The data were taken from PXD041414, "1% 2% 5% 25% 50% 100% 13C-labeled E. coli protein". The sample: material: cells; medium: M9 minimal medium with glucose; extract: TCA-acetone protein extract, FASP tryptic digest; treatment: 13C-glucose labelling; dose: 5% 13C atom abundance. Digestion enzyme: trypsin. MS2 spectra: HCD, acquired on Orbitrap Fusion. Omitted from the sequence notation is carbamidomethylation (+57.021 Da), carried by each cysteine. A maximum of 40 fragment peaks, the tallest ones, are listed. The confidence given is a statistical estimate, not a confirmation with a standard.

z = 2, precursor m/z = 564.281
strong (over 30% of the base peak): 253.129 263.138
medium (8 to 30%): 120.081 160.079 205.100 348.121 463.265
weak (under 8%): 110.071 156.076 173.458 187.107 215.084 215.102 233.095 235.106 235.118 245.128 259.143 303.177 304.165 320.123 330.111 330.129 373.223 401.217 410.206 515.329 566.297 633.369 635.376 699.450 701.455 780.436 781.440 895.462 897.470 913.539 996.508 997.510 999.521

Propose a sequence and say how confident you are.
MTDFGLPLPH
Probability correct: 0.99
Also possible: none close

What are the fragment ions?
m/z 110.071: Imm-H
m/z 120.081: Imm-F
m/z 156.076: y(1)
m/z 205.100: a(2)
m/z 215.084: b(2)-H2O
m/z 233.095: b(2)
m/z 235.118: y(2)-H2O
m/z 253.129: y(2)
m/z 320.123: a(3)
m/z 330.111: b(3)-H2O
m/z 348.121: b(3)
m/z 463.265: y(4)
m/z 633.369: y(6)
m/z 780.436: y(7)
m/z 895.462: y(8)
m/z 996.508: y(9)
m/z 997.510: y(9) 13C

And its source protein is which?
Imidazole glycerol phosphate synthase subunit HisH (hisH, P58237), residues 106 to 115.

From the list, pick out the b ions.
b2 and b3.

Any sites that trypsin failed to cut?
No.